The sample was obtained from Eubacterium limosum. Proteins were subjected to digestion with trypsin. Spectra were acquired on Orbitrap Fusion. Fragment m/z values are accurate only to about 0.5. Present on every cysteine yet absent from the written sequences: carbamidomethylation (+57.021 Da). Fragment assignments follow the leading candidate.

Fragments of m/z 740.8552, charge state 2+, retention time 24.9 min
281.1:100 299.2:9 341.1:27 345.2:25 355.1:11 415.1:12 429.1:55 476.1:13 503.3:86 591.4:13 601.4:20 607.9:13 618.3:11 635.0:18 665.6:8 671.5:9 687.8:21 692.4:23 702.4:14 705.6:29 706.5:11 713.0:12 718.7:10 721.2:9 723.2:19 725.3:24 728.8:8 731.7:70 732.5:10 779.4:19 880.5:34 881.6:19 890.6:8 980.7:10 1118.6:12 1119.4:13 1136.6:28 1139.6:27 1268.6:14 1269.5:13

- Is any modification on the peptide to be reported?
  None.

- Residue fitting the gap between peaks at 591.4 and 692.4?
  A gap of 101.0 fits threonine (T), residue mass 101.0.

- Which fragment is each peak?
  345.2 y3 +PTK, 591.4 y5 +DM, 692.4 y6 +T, 779.4 y7 +S, 880.5 y8 +T, 1139.6 y10 +CV, 1268.6 y11 +E, 635.0 y11^2, 601.4 b5, 702.4 b6 +T, 890.6 b8 +ST, 1136.6 b10 +DM, 1118.6 b10-H2O, 731.7 p-H2O^2, 881.6 y8+i, 1269.5 y11+i

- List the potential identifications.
  LVECVTSTDMPTK
Confidence: near certain

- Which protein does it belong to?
  Riboflavin biosynthesis protein RibBA (ribBA, A0ABT5UN70), residues 205 to 217.

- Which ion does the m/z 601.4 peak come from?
  Assignment for m/z 601.4: b5, i.e. the first 5 residues (LVECV), charge 1+.